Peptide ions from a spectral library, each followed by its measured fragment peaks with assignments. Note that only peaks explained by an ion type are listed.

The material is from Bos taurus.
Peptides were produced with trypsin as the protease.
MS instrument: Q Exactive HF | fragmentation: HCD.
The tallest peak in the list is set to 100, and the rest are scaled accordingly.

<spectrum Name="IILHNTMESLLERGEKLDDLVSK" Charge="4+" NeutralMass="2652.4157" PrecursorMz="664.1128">
<mz_values>147.112 199.180 227.174 234.145 333.212 340.262 561.327 674.391 676.351 692.412 772.061 789.432 851.476 915.979</mz_values>
<intensity_values>29 100 45 46 14 9 12 16 10 20 10 10 9 10</intensity_values>
<assignment>"y1+" "a2+" "b2+" "y2+" "y3+" "b3+" "y5+" "b6-H2O+" "y6+" "b6+" "y20+++" "y7+" "y15++" "y16++"</assignment>
</spectrum>
Reliability: very high, 99%

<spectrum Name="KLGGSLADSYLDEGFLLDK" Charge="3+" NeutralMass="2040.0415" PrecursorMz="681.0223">
<mz_values>147.113 262.141 375.223 488.311 692.397 742.405 811.433 821.425 829.442 936.464 992.501 1049.560</mz_values>
<intensity_values>30 34 42 37 60 25 31 43 64 100 75 31</intensity_values>
<assignment>"y1+" "y2+" "y3+" "y4+" "y6+" "b8+" "b9-H2O+" "y7+" "b9+" "y8+" "b10+" "y9+"</assignment>
</spectrum>
Reliability: very high, 99%

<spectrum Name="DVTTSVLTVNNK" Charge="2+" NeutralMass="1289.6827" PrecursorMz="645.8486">
<mz_values>147.113 187.108 215.103 261.158 375.198 399.188 474.270 575.317 688.411 787.470 874.503 975.541</mz_values>
<intensity_values>38 100 36 18 32 19 19 28 48 28 39 22</intensity_values>
<assignment>"y1+" "a2+" "b2+" "y2+" "y3+" "b4-H2O+" "y4+" "y5+" "y6+" "y7+" "y8+" "y9+"</assignment>
</spectrum>
Reliability: very high, 99%